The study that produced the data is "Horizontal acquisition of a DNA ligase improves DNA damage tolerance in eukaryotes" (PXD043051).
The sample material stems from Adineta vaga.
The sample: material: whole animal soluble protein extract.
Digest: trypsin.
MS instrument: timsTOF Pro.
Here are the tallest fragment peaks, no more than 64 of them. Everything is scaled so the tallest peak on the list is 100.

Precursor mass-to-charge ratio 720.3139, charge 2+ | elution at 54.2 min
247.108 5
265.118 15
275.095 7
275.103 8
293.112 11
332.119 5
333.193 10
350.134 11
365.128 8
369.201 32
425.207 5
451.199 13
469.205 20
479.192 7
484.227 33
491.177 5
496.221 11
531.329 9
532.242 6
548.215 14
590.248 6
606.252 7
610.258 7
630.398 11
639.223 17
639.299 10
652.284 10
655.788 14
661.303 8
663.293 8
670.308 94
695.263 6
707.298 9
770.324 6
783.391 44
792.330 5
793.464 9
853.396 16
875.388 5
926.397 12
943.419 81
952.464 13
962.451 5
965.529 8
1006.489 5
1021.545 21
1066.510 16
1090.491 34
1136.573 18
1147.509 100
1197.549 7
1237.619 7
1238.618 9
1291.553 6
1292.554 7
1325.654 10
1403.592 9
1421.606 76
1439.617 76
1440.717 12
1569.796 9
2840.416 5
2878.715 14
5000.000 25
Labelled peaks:
369.201 y3 +GHR
484.227 y4 +D
670.308 y5 +W
783.391 y6 +L
943.419 y7 +C(cam)
1090.491 y8 +F
1147.509 y9 +G
655.788 y10^2 +Y
293.112 b2 +EY
350.134 b3 +G
770.324 b6 +FC(cam)L
652.284 y5-H2O
926.397 y7-NH3
1292.554 y10-H2O
275.103 b2-H2O
332.119 b3-H2O
479.192 b4-H2O
639.223 b5-H2O
265.118 a2
1439.617 precursor
365.128 GFC(cam) internal
Top hit: EYGFC(cam)LWDGHR (0.99)
Modified residues: carbamidomethylation on C5 | Molecular formula: C65H86N18O18S | Error: +3.1 ppm | Share of listed intensity explained: 56% | Bonds covered: 8 of 10 | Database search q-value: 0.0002